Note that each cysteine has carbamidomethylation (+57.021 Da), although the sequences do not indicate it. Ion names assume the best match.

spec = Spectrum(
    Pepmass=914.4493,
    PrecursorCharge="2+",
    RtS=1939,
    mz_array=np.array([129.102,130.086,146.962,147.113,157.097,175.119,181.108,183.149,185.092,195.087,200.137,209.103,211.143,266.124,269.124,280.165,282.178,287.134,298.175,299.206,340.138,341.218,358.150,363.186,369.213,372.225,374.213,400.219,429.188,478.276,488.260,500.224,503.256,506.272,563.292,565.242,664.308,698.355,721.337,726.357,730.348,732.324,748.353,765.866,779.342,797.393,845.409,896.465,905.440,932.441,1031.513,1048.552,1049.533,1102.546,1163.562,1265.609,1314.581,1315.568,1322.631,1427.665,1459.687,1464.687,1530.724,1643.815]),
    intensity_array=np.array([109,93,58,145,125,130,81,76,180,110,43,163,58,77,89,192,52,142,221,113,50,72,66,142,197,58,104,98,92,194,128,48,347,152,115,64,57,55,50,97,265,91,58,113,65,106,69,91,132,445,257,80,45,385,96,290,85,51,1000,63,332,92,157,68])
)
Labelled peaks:
ion	m/z
y1 +R	175.119
y3 +QA	374.213
y4 +E	503.256
y6 +ND	732.324
y7 +I	845.409
y8 +S	932.441
y9 +V	1031.513
y10 +A	1102.546
y11 +Y	1265.609
y12 +G	1322.631
y13 +H	1459.687
y13++	730.348
y14 +A	1530.724
y14++	765.866
y15 +I	1643.815
b2 +SP	185.092
b3 +I	298.175
b4 +A	369.213
b5 +H	506.272
b6 +G	563.292
b7 +Y	726.357
b8 +A	797.393
b9 +V	896.465
y13-H2O++	721.337
b3-H2O	280.165
b5-H2O	488.260
a2	157.097
a4	341.218
a5	478.276
p-H2O++	905.440
AH-CO internal	181.108
PI-CO internal	183.149
HG internal	195.087
AH internal	209.103
PI internal	211.143
AHG internal	266.124
PIA internal	282.178
HGY internal	358.150
AHGY internal	429.188
Rank 1: SPIAHGYAVSINDEQAR
Reliability: 99%
Elemental formula: C78H122N24O27
Calculated mass: 1826.8911 Da
Explained intensity: 77%
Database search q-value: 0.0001
Order taken from the database: S1-P2, N12-D13, Q15-A16

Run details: The analysed material came from Escherichia coli. Proteins were digested with trypsin. Fragmentation was carried out by HCD, with Q Exactive as the instrument.